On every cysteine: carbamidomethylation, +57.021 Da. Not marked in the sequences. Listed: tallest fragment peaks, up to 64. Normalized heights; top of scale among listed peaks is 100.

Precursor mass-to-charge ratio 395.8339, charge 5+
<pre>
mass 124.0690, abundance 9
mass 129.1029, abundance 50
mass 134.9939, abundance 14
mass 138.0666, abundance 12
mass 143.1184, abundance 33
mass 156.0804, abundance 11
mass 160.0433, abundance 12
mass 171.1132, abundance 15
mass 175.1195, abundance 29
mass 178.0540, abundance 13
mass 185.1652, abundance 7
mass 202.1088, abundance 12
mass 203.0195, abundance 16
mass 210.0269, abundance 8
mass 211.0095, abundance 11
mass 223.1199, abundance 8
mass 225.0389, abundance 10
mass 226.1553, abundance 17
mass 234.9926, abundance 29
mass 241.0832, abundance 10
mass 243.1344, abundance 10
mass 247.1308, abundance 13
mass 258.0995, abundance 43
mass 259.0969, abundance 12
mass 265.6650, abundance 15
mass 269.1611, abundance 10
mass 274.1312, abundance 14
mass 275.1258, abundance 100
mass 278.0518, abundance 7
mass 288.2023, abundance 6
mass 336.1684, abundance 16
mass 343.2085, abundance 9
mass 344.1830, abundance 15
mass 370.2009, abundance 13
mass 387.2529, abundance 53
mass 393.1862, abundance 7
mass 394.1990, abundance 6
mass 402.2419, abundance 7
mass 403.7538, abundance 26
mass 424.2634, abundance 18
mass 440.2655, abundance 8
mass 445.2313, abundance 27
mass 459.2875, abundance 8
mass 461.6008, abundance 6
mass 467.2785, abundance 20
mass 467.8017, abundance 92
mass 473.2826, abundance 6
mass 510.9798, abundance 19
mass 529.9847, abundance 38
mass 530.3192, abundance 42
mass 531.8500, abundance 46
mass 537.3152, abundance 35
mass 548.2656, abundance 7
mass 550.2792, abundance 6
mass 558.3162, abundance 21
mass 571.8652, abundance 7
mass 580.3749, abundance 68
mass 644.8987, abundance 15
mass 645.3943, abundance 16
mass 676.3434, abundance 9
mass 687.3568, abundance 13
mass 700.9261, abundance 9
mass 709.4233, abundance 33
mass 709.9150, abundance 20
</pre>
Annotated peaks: y1 +R 175.1195; y3 +PA 343.2085; y4 +P 440.2655; y5 +P 537.3152; y5++ 269.1611; y7++ +LR 403.7538; y8++ +K 467.8017; y9++ +K 531.8500; y10++ +P 580.3749; y10+++ 387.2529; y11++ +E 644.8987; y12++ +E 709.4233; y12+++ 473.2826; y13+++ +L 510.9798; y14+++ +G 529.9847; b2 +HH 275.1258; b2++ 138.0666; b4 +LG 445.2313; b4++ 223.1199; b5 +L 558.3162; b6 +E 687.3568; b6++ 344.1830; y8-NH3++ 459.2875; y10-NH3++ 571.8652; b3-H2O 370.2009; a2 247.1308; a5 530.3192; LG-CO internal 143.1184; LG internal 171.1132; PK internal 226.1553; LE internal 243.1344; y11++ isotope 645.3943
Likeliest peptide: HHLGLEEPKKLRPPPAR
Probability correct: 0.99
Chemical formula: C89H147N29O22
Monoisotopic mass: 1974.1275 Da
Mass error: +2.8 ppm
Protein's organism: Homo sapiens
Precursor neutral mass: 1974.133 Da
Residues whose order the peaks leave open: L11-R12, P15-A16

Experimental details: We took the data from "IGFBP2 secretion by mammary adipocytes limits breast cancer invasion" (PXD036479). Sample species: Homo sapiens. The digesting enzyme was trypsin. The instrument in this experiment was Q Exactive HF; ions were fragmented by HCD.